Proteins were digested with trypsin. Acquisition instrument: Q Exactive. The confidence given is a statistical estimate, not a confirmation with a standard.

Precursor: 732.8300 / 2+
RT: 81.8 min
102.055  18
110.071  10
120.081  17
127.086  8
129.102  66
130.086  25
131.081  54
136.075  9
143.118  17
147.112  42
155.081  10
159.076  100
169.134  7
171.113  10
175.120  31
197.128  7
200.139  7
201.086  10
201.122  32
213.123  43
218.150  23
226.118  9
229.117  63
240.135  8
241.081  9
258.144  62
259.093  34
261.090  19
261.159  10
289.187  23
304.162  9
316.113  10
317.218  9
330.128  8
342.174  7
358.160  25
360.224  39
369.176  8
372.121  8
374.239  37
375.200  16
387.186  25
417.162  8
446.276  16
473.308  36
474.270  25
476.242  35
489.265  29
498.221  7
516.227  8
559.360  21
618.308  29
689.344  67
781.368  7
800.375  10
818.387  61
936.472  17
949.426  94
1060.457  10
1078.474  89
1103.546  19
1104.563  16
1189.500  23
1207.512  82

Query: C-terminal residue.
Lysine (K)

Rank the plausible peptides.
SAVEEMEAEEAAAK (prob. 0.99)

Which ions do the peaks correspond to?
imm E at 102.055, y1-H2O at 129.102, y1-NH3 at 130.086, a2 at 131.081, int(AV-CO) at 143.118, y1 at 147.112, b2 at 159.076, int(AV) at 171.113, y2-H2O at 200.139, int(EA) at 201.086, y2-NH3 at 201.122, y2 at 218.150, int(VE) at 229.117, b3-H2O at 240.135, int(EE-H2O) at 241.081, b3 at 258.144, int(EE) at 259.093, int(EM) at 261.090, y3 at 289.187, int(EAE) at 330.128, int(VEE) at 358.160, y4 at 360.224, b4-H2O at 369.176, b4 at 387.186, y5 at 489.265, b5-H2O at 498.221, b5 at 516.227, y6 at 618.308, y7 at 689.344, y8-H2O at 800.375, y8 at 818.387, y9 at 949.426, y10-H2O at 1060.457, y10 at 1078.474, y11-H2O at 1189.500, y11 at 1207.512

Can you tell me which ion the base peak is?
That's b2 at m/z 159.076, in other words the first 2 residues (SA), charge 1+.

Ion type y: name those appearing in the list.
y1, y2, y3, y4, y5, y6, y7, y8, y9, y10 and y11.

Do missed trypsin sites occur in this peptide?
None.

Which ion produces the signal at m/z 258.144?
The m/z 258.144 peak is b3, meaning the first 3 residues (SAV), charge 1+.